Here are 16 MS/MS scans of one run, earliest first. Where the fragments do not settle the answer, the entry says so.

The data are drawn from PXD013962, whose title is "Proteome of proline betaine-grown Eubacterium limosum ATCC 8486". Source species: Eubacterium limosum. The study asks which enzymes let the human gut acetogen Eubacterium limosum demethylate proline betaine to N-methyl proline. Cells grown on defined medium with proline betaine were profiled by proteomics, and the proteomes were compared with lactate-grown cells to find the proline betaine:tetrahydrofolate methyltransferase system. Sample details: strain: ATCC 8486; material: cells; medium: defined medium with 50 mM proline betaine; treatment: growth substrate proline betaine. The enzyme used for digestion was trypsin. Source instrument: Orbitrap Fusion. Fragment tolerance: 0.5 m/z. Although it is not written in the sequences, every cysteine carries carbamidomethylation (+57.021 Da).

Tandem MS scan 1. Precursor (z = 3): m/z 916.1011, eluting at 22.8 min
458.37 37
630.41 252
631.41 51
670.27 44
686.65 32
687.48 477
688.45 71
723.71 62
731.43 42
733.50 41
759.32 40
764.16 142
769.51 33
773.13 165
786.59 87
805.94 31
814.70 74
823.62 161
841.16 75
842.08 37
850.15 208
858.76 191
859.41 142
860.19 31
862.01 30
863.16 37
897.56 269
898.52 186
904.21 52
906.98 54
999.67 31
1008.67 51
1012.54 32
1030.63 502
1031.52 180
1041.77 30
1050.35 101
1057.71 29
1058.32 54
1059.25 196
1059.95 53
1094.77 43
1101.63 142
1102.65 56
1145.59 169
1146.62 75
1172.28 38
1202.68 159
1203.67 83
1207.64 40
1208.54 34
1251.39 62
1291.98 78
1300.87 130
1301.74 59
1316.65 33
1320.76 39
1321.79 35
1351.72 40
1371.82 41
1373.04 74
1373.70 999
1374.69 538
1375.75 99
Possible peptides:
#1 KNNTTQPGDTAGMEVTADPSTPEGTVK [0.99]
Calculated mass: 2745.2763 Da
Backbone bonds with an ion: 10 of 26
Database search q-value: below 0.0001
Measured neutral mass: 2745.281 Da
Explained peaks: 630.41 y6, 631.41 y6 13C, 687.48 b6, 688.45 b6 13C, 731.43 y7, 764.16 b15-H2O^2, 773.13 b15^2, 823.62 b16^2, 850.15 b17-H2O^2, 858.76 b17^2, 897.56 y9-H2O, 1008.67 b20^2, 1012.54 y10-H2O, 1030.63 y10, 1031.52 y10 13C, 1050.35 b21-H2O^2 or b21-NH3^2, 1057.71 b10, 1059.25 b21^2, 1094.77 y22^2, 1101.63 y11, 1102.65 y11 13C, 1172.28 b23^2, 1202.68 y12, 1203.67 y12 13C, 1300.87 b26^2 or y26-H2O^2, 1316.65 b13

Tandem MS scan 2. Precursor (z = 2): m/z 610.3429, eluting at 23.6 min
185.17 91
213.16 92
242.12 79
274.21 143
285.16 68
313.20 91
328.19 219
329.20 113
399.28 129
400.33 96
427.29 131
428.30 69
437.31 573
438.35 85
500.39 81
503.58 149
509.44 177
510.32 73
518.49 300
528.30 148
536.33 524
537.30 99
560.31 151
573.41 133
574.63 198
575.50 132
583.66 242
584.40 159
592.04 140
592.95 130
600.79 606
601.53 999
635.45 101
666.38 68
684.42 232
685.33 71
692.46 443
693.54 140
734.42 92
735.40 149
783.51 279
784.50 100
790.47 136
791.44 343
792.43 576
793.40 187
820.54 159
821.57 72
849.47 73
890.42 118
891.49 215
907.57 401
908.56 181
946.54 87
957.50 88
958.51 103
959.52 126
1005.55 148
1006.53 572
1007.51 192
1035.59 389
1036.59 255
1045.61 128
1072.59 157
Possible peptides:
#1 AIGASQGVVYVR [0.99]
Calculated mass: 1218.6721 Da
Backbone bonds with an ion: 10 of 11
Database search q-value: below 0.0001
Measured neutral mass: 1218.671 Da
Explained peaks: 185.17 b2, 242.12 b3, 274.21 y2, 285.16 a4, 313.20 b4, 437.31 y3, 438.35 y3 13C, 528.30 b6, 536.33 y4, 537.30 y4 13C, 601.53 precursor-H2O^2, 635.45 y5, 666.38 b8-H2O, 684.42 b8, 685.33 b8 13C, 692.46 y6, 693.54 y6 13C, 783.51 b9, 784.50 b9 13C, 820.54 y7, 821.57 y7 13C, 907.57 y8, 908.56 y8 13C, 946.54 b10, 1035.59 y10, 1036.59 y10 13C, 1045.61 b11

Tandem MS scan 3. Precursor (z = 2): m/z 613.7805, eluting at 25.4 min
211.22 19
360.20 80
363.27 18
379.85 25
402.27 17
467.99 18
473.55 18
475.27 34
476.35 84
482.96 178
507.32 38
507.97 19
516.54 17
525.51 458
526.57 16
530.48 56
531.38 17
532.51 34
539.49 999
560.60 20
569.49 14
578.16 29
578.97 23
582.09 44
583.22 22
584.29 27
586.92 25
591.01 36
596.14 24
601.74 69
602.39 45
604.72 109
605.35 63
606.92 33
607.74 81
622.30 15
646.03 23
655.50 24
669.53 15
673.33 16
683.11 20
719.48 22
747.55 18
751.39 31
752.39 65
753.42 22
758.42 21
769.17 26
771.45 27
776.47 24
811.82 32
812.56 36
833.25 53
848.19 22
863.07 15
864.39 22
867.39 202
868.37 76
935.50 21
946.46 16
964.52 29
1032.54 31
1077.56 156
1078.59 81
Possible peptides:
#1 GHPALEM(+15.99)DPIM [0.99]
Calculated mass: 1225.5471 Da
Backbone bonds with an ion: 9 of 10
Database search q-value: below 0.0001
Protein: CO-methylating acetyl-CoA synthase (acsB, A0AAC9W319)
Measured neutral mass: 1225.546 Da
Explained peaks: 360.20 y3, 363.27 b4, 475.27 y4, 476.35 b5, 482.96 b9^2, 539.49 b10^2, 604.72 precursor-H2O^2, 605.35 b6, 751.39 y6, 752.39 b7, 753.42 b7 13C, 864.39 y7, 867.39 b8, 868.37 b8 13C, 935.50 y8, 946.46 b9-H2O, 964.52 b9, 1032.54 y9, 1077.56 b10, 1078.59 b10 13C

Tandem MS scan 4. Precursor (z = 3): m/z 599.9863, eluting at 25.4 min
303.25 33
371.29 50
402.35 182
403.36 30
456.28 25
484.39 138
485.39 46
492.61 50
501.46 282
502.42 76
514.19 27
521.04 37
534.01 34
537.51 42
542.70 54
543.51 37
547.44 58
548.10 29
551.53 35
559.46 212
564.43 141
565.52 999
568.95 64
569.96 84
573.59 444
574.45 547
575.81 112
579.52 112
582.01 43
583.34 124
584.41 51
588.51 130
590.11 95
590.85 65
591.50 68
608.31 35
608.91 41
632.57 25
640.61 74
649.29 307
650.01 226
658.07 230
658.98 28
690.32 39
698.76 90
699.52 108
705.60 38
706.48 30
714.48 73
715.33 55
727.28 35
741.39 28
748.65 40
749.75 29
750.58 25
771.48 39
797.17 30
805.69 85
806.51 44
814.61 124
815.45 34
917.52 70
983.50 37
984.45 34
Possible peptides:
#1 AVEAIVNDNTGNVVVQR [0.99]
Calculated mass: 1796.9381 Da
Backbone bonds with an ion: 9 of 16
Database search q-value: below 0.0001
Protein: ATP-dependent 6-phosphofructokinase (pfkA, A0AAC9QW46)
Measured neutral mass: 1796.937 Da
Explained peaks: 303.25 y2, 371.29 b4, 402.35 y3, 403.36 y3 13C, 484.39 b5, 485.39 b5 13C, 501.46 y4, 502.42 y4 13C, 551.53 y10^2, 583.34 b6, 584.41 b6 13C, 649.29 b13^2, 658.07 y12^2, 698.76 b14^2, 771.48 y7, 805.69 y15-H2O^2, 814.61 y15^2

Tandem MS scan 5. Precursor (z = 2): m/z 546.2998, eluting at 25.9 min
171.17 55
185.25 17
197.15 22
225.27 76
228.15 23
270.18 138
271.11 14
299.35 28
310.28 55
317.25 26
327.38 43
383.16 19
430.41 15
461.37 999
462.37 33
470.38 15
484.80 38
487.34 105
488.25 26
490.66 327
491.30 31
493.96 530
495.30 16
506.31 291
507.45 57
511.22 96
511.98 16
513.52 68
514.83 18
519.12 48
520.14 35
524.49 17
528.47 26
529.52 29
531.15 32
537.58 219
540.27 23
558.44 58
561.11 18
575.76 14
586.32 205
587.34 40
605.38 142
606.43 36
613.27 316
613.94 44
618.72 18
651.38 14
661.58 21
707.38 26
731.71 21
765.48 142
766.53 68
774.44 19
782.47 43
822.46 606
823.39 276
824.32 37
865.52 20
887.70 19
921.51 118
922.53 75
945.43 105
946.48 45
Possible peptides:
#1 GLVGCVPVYK [0.99]
Calculated mass: 1090.5845 Da
Backbone bonds with an ion: 7 of 9
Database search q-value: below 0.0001
Measured neutral mass: 1090.585 Da
Explained peaks: 171.17 b2, 270.18 b3, 299.35 a4, 310.28 y2, 461.37 y8^2, 487.34 b5, 506.31 y4, 507.45 y4 13C, 537.58 precursor-H2O^2, 586.32 b6, 605.38 y5, 606.43 y5 13C, 765.48 y6, 766.53 y6 13C, 782.47 b8, 822.46 y7, 823.39 y7 13C, 921.51 y8, 922.53 y8 13C, 945.43 b9, 946.48 b9 13C

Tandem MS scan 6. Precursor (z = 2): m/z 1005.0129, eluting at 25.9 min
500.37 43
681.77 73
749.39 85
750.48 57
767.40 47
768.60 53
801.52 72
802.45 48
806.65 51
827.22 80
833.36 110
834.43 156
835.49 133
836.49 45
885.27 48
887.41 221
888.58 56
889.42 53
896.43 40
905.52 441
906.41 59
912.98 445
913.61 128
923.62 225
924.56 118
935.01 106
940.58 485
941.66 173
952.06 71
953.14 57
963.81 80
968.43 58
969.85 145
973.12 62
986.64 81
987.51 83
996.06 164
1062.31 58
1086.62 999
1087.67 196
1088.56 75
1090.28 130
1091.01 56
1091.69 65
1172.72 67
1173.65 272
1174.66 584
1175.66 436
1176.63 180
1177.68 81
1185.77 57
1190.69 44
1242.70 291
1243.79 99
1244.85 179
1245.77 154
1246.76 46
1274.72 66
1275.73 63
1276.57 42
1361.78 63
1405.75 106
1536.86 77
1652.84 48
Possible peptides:
#1 SGSGTLTYGVPTSPGVTAGTAK [0.90]
Calculated mass: 2008.0113 Da
Backbone bonds with an ion: 5 of 21
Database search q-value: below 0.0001
Measured neutral mass: 2008.011 Da
Explained peaks: 749.39 b8-H2O, 767.40 b8, 801.52 y9, 802.45 y9 13C, 905.52 b10-H2O, 906.41 b10-H2O 13C, 923.62 b10, 924.56 b10 13C, 996.06 precursor-H2O^2, 1086.62 y12, 1087.67 y12 13C, 1185.77 y13, 1190.69 b13-H2O, 1242.70 y14, 1243.79 y14 13C, 1405.75 y15

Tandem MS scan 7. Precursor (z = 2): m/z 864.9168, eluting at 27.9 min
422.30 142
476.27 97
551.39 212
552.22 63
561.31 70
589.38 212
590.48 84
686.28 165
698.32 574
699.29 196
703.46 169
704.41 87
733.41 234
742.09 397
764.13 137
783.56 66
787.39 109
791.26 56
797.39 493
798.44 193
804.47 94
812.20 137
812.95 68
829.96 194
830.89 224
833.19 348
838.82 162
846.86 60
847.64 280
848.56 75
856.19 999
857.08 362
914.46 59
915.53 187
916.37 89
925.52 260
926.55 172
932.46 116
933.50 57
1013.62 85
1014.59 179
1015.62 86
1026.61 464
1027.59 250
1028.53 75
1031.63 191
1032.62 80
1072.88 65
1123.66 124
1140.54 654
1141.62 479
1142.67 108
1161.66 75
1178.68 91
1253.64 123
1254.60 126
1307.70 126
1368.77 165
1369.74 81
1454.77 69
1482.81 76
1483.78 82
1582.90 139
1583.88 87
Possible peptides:
#1 FVNDLNTQVM(+15.99)EFQK [0.99]
Calculated mass: 1727.8189 Da
Backbone bonds with an ion: 12 of 13
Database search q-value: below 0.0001
Measured neutral mass: 1727.819 Da
Explained peaks: 422.30 y3, 476.27 b4, 551.39 y4, 552.22 y4 13C, 561.31 a5, 589.38 b5, 590.48 b5 13C, 698.32 y5, 699.29 y5 13C, 703.46 b6, 704.41 b6 13C, 742.09 y12^2, 787.39 b7-NH3, 797.39 y6, 798.44 y6 13C, 804.47 b7, 856.19 precursor-H2O^2, 914.46 b8-H2O, 915.53 b8-NH3, 916.37 b8-NH3 13C, 925.52 y7, 926.55 y7 13C, 932.46 b8, 933.50 b8 13C, 1013.62 b9-H2O, 1014.59 b9-NH3, 1015.62 b9-NH3 13C, 1026.61 y8, 1027.59 y8 13C, 1031.63 b9, 1032.62 b9 13C, 1123.66 y9-NH3, 1140.54 y9, 1141.62 y9 13C, 1161.66 b10-NH3, 1178.68 b10, 1253.64 y10, 1307.70 b11, 1368.77 y11, 1369.74 y11 13C, 1454.77 b12, 1482.81 y12, 1483.78 y12 13C, 1582.90 b13, 1583.88 b13 13C

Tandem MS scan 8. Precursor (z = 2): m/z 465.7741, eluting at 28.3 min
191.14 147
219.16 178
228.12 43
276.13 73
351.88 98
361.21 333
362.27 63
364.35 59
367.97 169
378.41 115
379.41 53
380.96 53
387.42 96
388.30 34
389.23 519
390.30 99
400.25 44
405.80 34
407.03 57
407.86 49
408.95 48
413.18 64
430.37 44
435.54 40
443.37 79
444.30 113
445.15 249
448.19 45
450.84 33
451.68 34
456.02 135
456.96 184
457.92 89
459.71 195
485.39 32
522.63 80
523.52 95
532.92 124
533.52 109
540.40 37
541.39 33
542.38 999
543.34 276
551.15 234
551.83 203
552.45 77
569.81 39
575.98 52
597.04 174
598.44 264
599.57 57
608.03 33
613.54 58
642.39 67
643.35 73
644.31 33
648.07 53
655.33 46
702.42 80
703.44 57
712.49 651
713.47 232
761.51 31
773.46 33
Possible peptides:
#1 AFGIPAIGGK [0.99]
Calculated mass: 929.5335 Da
Backbone bonds with an ion: 3 of 9
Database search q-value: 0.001
Measured neutral mass: 929.534 Da
Explained peaks: 191.14 a2, 219.16 b2, 276.13 b3, 361.21 a4, 389.23 b4, 390.30 b4 13C, 456.96 precursor-H2O^2, 542.38 y6, 543.34 y6 13C, 642.39 a7, 712.49 y8, 713.47 y8 13C

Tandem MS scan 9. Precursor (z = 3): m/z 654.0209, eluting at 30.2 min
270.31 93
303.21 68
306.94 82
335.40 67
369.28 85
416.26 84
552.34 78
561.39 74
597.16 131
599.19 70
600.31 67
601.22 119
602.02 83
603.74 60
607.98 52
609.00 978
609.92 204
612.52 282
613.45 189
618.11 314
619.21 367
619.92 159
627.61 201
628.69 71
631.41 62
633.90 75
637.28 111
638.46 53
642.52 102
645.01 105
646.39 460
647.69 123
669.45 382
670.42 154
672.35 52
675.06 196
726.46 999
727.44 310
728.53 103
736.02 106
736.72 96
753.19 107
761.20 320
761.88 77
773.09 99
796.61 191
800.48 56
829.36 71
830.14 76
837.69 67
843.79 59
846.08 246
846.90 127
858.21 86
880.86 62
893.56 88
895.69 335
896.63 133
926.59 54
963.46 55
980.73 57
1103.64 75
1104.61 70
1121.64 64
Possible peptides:
#1 AVVVSDTGAYASLGGPVLQR [0.99]
Calculated mass: 1959.0425 Da
Backbone bonds with an ion: 15 of 19
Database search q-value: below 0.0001
Measured neutral mass: 1959.041 Da
Explained peaks: 270.31 b3, 303.21 y2, 306.94 y5^2, 335.40 y6^2, 369.28 b4, 416.26 y3, 552.34 b12-H2O^2, 561.39 b12^2, 609.00 b13-H2O^2, 612.52 y5, 618.11 b13^2, 645.01 y13^2, 646.39 b14^2, 669.45 y6, 670.42 y6 13C, 672.35 b7, 675.06 b15^2, 726.46 y7, 727.44 y7 13C, 753.19 y15^2, 773.09 b17^2, 796.61 y16^2, 800.48 b9, 846.08 y17^2, 893.56 b19^2, 895.69 y18^2, 926.59 y9, 963.46 b10, 1103.64 b12-H2O, 1121.64 b12

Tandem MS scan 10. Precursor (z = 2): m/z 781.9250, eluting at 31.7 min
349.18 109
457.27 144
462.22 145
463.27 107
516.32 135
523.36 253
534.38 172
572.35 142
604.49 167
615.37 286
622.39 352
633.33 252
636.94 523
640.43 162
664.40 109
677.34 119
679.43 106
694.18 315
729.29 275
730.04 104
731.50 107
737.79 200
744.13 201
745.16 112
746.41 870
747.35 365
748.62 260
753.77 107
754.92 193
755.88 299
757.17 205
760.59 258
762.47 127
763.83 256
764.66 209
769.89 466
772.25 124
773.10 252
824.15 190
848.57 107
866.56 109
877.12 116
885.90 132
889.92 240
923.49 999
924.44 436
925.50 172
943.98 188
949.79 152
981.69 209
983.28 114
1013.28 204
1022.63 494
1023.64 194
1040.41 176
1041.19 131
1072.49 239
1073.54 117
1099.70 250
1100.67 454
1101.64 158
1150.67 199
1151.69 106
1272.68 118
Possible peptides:
#1 ELGLQVGSDAYAVIK [0.90]
Calculated mass: 1561.8352 Da
Backbone bonds with an ion: 5 of 14
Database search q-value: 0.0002
Protein: Molybdenum-pterin-binding protein (B2M23_18525, A0A0U3FVB3)
Measured neutral mass: 1561.835 Da
Explained peaks: 462.22 y9^2, 523.36 b5-H2O, 622.39 b6-H2O, 640.43 b6, 664.40 y6, 679.43 b7-H2O, 773.10 precursor-H2O^2, 866.56 y8, 923.49 y9, 924.44 y9 13C, 1022.63 y10, 1023.64 y10 13C, 1150.67 y11, 1151.69 y11 13C

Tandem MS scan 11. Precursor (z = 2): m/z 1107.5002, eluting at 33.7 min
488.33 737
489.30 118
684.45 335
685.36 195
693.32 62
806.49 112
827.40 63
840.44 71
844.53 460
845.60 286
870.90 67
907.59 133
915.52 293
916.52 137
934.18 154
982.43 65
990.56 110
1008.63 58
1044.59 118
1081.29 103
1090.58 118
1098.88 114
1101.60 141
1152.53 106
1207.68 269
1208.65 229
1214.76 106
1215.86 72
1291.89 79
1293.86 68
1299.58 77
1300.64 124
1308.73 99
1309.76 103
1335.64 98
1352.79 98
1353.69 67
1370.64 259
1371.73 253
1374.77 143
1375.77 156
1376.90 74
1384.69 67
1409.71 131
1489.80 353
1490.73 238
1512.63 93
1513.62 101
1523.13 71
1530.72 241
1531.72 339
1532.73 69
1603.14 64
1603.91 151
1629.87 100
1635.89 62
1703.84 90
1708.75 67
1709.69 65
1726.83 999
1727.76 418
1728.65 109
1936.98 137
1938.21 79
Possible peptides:
#1 MSEYTLDCLGEACPVPLMK [0.99]
Calculated mass: 2212.9877 Da
Backbone bonds with an ion: 12 of 18
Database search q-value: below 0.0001
Measured neutral mass: 2212.986 Da
Explained peaks: 488.33 y4, 489.30 y4 13C, 684.45 y6, 685.36 y6 13C, 827.40 y7-NH3, 840.44 b7, 844.53 y7, 845.60 y7 13C, 915.52 y8, 916.52 y8 13C, 934.18 y16^2, 982.43 b8-H2O, 1044.59 y9, 1098.88 precursor-H2O^2, 1101.60 y10, 1152.53 b10-H2O, 1214.76 y11, 1215.86 y11 13C, 1299.58 b11, 1370.64 b12, 1371.73 b12 13C, 1374.77 y12, 1489.80 y13, 1490.73 y13 13C, 1512.63 b13-H2O, 1530.72 b13, 1703.84 y15, 1708.75 b15-H2O, 1709.69 b15-H2O 13C, 1726.83 b15, 1727.76 b15 13C, 1936.98 b17

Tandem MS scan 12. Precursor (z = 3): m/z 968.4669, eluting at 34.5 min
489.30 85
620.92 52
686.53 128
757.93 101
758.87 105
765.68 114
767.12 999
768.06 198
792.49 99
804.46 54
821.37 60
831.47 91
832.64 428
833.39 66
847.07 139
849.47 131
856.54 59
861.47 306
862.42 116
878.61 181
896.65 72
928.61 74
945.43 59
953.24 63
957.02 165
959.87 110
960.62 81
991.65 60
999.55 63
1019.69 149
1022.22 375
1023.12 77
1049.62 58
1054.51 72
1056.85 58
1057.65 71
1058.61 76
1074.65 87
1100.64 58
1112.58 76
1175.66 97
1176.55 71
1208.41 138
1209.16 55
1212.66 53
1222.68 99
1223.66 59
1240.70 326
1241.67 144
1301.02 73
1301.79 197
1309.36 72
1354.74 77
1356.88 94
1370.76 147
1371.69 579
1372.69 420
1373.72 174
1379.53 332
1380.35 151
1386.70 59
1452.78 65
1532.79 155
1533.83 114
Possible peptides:
#1 LAALGQNDTDLQMPIM(+15.99)TNVGDEAWGVK [0.90]
Calculated mass: 2902.3841 Da
Backbone bonds with an ion: 9 of 26
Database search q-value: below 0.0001
Protein: Acetyl-CoA decarbonylase/synthase complex subunit delta (acsD, A0AAC9QTQ6)
Measured neutral mass: 2902.379 Da
Explained peaks: 489.30 y4, 686.53 b13^2, 757.93 y14-H2O^2, 767.12 y14^2, 804.46 y7, 832.64 y15^2, 861.47 y8, 862.42 y8 13C, 896.65 y16^2, 953.24 y17^2, 999.55 b10, 1022.22 b19^2, 1057.65 y10-NH3, 1074.65 y10, 1112.58 b11, 1175.66 y11 or y21^2, 1208.41 b23^2, 1212.66 a12, 1222.68 b12-H2O, 1240.70 b12, 1241.67 b12 13C, 1354.74 b13-NH3, 1371.69 b13, 1372.69 b13 13C, 1379.53 b26^2, 1386.70 y26-H2O^2, 1532.79 y14, 1533.83 y14 13C

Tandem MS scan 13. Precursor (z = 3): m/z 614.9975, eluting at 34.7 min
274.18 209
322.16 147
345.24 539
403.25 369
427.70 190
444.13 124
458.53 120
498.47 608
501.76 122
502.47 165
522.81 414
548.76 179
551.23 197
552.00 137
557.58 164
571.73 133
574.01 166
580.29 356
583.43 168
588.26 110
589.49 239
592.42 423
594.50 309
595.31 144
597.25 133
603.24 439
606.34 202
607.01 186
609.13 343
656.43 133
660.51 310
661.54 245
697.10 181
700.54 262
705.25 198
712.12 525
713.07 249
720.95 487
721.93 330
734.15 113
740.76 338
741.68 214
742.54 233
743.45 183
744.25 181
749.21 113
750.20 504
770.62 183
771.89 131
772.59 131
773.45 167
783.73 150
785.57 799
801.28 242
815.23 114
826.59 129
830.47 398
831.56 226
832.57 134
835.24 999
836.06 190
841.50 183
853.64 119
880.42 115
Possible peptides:
#1 SSEVPEIVTAGLDTVAVR [0.99]
Calculated mass: 1841.9735 Da
Backbone bonds with an ion: 10 of 17
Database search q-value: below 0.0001
Measured neutral mass: 1841.971 Da
Explained peaks: 274.18 y2, 345.24 y3, 403.25 b4, 498.47 b10-H2O^2, 501.76 y10^2, 592.42 b12^2, 609.13 precursor-H2O^3, 660.51 y6, 700.54 b14^2, 720.95 y14^2, 742.54 b7, 750.20 b15^2, 770.62 y15^2, 773.45 y7, 785.57 b16^2, 830.47 y8, 831.56 y8 13C, 835.24 y16^2 or b17^2, 841.50 b8

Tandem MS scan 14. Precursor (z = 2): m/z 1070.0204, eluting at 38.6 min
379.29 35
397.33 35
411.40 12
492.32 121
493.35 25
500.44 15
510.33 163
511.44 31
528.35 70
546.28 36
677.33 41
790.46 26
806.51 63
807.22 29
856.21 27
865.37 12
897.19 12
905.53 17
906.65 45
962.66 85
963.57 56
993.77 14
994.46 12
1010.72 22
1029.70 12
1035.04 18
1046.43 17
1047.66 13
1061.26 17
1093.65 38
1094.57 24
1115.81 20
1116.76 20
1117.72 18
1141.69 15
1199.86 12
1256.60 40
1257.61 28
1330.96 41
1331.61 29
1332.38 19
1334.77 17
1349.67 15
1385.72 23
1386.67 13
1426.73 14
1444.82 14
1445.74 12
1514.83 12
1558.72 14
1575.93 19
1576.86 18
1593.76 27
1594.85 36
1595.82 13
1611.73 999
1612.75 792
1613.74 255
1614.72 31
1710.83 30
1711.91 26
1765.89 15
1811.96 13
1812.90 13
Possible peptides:
#1 LTITVPEEYMGDIMGDLNK [0.99]
Calculated mass: 2138.0275 Da
Backbone bonds with an ion: 10 of 18
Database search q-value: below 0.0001
Measured neutral mass: 2138.026 Da
Explained peaks: 510.33 b5-H2O, 511.44 b5-H2O 13C, 528.35 b5, 546.28 y5, 677.33 y6, 790.46 y7, 806.51 y14^2, 906.65 y16^2, 962.66 y9, 963.57 y9 13C, 1093.65 y10, 1094.57 y10 13C, 1256.60 y11, 1257.61 y11 13C, 1331.61 b12-H2O, 1349.67 b12, 1385.72 y12, 1386.67 y12 13C, 1611.73 y14, 1612.75 y14 13C, 1710.83 y15, 1711.91 y15 13C

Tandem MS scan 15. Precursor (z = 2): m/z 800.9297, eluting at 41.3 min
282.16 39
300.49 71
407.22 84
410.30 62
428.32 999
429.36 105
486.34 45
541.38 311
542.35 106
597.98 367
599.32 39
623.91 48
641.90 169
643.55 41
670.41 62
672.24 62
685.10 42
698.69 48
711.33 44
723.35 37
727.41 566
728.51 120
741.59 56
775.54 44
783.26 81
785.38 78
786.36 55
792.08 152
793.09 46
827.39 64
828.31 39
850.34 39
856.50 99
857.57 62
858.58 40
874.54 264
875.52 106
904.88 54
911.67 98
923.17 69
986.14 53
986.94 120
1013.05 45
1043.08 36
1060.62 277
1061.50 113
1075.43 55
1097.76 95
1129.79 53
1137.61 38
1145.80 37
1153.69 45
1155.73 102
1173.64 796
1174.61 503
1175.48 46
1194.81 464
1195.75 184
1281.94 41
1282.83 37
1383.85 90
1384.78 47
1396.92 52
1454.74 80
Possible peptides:
#1 GFDSPWLAWIPIAK [0.99]
Calculated mass: 1599.8449 Da
Backbone bonds with an ion: 10 of 13
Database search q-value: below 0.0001
Measured neutral mass: 1599.845 Da
Explained peaks: 407.22 b4, 410.30 y4-H2O, 428.32 y4, 429.36 y4 13C, 486.34 b5-H2O, 541.38 y5, 542.35 y5 13C, 597.98 y10^2, 672.24 b6-H2O, 727.41 y6, 728.51 y6 13C, 775.54 a7, 785.38 b7-H2O, 792.08 precursor-H2O^2, 856.50 b8-H2O, 857.57 b8-H2O 13C, 874.54 b8, 875.52 b8 13C, 911.67 y8, 1060.62 b9, 1061.50 b9 13C, 1097.76 y9, 1155.73 b10-H2O, 1173.64 b10, 1174.61 b10 13C, 1194.81 y10, 1195.75 y10 13C, 1281.94 y11, 1282.83 y11 13C, 1383.85 b12, 1384.78 b12 13C, 1396.92 y12, 1454.74 b13

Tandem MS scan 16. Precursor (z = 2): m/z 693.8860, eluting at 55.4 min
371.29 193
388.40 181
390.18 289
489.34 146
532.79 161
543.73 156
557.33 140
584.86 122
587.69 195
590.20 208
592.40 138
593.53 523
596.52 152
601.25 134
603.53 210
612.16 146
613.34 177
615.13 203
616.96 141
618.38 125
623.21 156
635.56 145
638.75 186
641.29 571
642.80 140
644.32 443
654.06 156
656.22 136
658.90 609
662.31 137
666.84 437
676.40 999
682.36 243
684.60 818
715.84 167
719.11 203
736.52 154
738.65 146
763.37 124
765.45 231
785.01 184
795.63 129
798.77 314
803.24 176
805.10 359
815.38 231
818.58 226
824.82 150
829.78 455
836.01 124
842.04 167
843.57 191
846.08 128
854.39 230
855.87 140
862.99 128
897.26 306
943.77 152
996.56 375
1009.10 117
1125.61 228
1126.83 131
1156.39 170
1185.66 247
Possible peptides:
#1 NTLDLSCIPLLK [0.55]
Measured neutral mass: 1385.757 Da
Explained peaks: 557.33 b5, 644.32 b6, 684.60 precursor-H2O^2, 996.56 b9-H2O